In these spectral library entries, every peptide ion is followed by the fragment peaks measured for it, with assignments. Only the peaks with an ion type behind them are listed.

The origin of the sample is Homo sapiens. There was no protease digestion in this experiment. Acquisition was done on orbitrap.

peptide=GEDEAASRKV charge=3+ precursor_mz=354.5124
84.045 / 17 <imm. E-H2O>, 84.082 / 4 <imm. K-NH3>, 88.040 / 4 <imm. D>, 102.056 / 26 <imm. E>, 115.087 / 3 <internal AA-CO>
118.087 / 3 <y_1>, 143.082 / 1 <internal AA>, 159.077 / 58 <a_2>, 173.093 / 2 <internal EA-CO>, 183.077 / 2 <internal EA-H2O>
187.072 / 23 <b_2>, 201.088 / 2 <internal EA>, 217.082 / 42 <internal ED-CO>, 227.067 / 6 <internal ED-H2O>, 245.077 / 41 <internal ED>
245.162 / 2 <y_4 2+>, 246.182 / 3 <y_2>, 298.105 / 1 <internal DEA-H2O>, 316.115 / 10 <internal DEA>, 380.719 / 7 <y_7 2+>
386.215 / 3 <internal AASR>, 402.284 / 3 <y_3>, 443.272 / 6 <internal ASRK>, 472.288 / 3 <y_4-NH3>, 489.316 / 32 <y_4>
542.340 / 1 <y_5-H2O>, 543.322 / 3 <y_5-NH3>, 560.353 / 67 <y_5>, 613.380 / 3 <y_6-H2O>, 614.364 / 2 <y_6-NH3>
631.390 / 100 <y_6>, 742.428 / 45 <y_7-H2O>, 857.451 / 6 <y_8-H2O>, 875.460 / 37 <y_8>, 986.493 / 13 <y_9-H2O>
Conf.: 0.99

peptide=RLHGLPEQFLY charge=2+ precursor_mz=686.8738
101.070 / 6 <imm. Q>, 110.072 / 2 <imm. H>, 120.081 / 19 <imm. F>, 136.076 / 3 <imm. Y>, 182.082 / 3 <y_1>
209.092 / 4 <internal PE-H2O>, 227.104 / 5 <internal PE>, 233.166 / 4 <internal FL-CO>, 261.161 / 3 <internal FL>, 270.193 / 2 <b_2>
295.166 / 5 <y_2>, 337.150 / 1 <internal PEQ-H2O>, 355.160 / 15 <internal PEQ>, 407.254 / 4 <b_3>, 464.273 / 2 <b_4>
502.233 / 3 <internal PEQF>, 549.362 / 10 <a_5>, 577.358 / 39 <b_5>, 596.341 / 7 <b_10 2+>, 775.455 / 2 <a_7>
796.388 / 2 <y_6>, 803.455 / 19 <b_7>, 903.520 / 13 <a_8>, 913.499 / 1 <b_8-H2O>, 914.478 / 2 <b_8-NH3>
931.512 / 100 <b_8>, 1050.588 / 25 <a_9>, 1060.561 / 2 <b_9-H2O>, 1078.586 / 40 <b_9>
Conf.: 0.99